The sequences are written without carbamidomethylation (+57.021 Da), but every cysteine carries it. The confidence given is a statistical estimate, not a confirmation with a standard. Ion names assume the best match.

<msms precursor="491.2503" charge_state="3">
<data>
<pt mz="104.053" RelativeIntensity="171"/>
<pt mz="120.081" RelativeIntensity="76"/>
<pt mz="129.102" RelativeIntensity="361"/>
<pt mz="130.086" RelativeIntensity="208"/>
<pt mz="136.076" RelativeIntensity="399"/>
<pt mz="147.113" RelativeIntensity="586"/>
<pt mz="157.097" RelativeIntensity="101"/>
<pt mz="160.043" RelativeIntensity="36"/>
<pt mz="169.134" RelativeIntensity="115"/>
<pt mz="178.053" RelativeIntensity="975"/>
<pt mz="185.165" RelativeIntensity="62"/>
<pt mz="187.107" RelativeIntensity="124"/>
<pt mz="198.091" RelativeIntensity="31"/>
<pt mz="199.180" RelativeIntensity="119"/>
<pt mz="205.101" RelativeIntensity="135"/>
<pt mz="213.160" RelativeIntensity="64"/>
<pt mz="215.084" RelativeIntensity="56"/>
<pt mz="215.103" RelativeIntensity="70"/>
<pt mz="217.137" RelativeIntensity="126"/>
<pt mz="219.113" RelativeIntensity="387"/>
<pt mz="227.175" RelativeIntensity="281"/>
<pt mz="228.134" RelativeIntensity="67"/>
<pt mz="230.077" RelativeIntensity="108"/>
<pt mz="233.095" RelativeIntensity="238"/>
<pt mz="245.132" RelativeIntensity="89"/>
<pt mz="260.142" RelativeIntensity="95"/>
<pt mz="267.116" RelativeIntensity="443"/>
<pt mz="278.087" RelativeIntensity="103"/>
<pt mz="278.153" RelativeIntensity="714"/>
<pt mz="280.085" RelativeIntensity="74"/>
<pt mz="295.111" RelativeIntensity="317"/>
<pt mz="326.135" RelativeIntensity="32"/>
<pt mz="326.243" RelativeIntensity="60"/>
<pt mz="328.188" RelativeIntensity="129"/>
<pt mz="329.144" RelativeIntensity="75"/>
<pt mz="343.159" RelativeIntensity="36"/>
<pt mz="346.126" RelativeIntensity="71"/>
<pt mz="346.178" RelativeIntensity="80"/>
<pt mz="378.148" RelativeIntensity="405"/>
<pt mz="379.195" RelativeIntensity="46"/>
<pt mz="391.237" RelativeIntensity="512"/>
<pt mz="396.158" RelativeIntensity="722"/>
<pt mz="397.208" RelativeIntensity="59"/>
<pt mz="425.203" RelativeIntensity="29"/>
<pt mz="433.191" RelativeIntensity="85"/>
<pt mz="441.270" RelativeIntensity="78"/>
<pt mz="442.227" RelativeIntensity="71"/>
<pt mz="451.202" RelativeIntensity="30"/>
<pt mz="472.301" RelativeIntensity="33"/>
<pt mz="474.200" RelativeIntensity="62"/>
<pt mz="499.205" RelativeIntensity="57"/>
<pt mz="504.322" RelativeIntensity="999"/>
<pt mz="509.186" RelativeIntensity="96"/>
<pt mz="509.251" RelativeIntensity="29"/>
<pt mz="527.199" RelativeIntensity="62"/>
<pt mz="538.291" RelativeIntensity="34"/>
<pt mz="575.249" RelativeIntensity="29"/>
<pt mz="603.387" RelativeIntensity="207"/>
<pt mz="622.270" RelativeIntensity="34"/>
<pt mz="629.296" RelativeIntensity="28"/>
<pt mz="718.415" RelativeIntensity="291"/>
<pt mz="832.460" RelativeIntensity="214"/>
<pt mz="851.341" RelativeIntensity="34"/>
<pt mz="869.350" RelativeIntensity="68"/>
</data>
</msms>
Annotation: y_1 = 147.113, y_2 = 278.153, y_3 = 391.237, y_4 = 504.322, y_5 = 603.387, y_6 = 718.415, y_7 = 832.460, b_2 = 295.111, b_3 = 396.158, b_4 = 527.199, b_7 = 869.350, y_1-H2O = 129.102, y_1-NH3 = 130.086, y_2-H2O = 260.142, b_3-H2O = 378.148, b_4-H2O = 509.186, b_5-H2O = 622.270, b_7-H2O = 851.341, a_2 = 267.116, a_4 = 499.205, int. VL-CO = 185.165, int. DV-CO = 187.107, int. LL-CO = 199.180, int. MT-CO = 205.101, int. VL = 213.160, int. MT-H2O = 215.084, int. DV = 215.103, int. ML-CO = 217.137, int. LL = 227.175, int. LN = 228.134, int. ND = 230.077, int. MT = 233.095, int. ML = 245.132, int. VLL = 326.243, int. DVL = 328.188, int. NDV = 329.144, int. LND = 343.159, int. TML = 346.178, int. DVLL = 441.270, int. LNDV = 442.227, int. MLND = 474.200, Imm-M = 104.053, Imm-Y = 136.076
Top candidate: YMTMLNDVLLMK - confident
Molecular formula: C65H110N14O18S3 | Theoretical neutral mass: 1470.7285 Da | Intensity explained: 79% | Protein: Elongation factor 1-gamma (NEMVEDRAFT_v1g178546, A7RIW1) | Protein positions: 134-145 | Taxon: Nematostella vectensis | Observed mass: 1470.729 Da

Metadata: Sample organism: Nematostella vectensis. Digestion enzyme: trypsin. The peptides were measured on Q Exactive. Multiply charged fragments may be listed at their singly charged m/z, since the data were charge-deconvoluted.